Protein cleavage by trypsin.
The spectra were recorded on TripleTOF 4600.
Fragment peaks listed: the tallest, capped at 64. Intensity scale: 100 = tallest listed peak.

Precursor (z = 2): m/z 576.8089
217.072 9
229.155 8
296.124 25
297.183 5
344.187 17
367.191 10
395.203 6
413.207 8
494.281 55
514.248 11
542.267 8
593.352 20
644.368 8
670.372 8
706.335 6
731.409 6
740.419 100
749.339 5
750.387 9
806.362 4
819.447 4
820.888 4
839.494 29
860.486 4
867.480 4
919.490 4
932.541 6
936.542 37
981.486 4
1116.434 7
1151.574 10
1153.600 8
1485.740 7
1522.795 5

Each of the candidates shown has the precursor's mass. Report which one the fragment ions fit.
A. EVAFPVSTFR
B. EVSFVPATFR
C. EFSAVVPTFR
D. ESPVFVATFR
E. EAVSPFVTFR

D fits best. b and y ions matched: 0 for A, 1 for B, 0 for C, 6 for D and 0 for E.

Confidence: confident
Peak annotations: 494.281 = y4, 593.352 = y5, 297.183 = y5^2, 740.419 = y6, 839.494 = y7, 936.542 = y8, 413.207 = b4, 296.124 = b3-H2O, 395.203 = b4-H2O, 542.267 = b5-H2O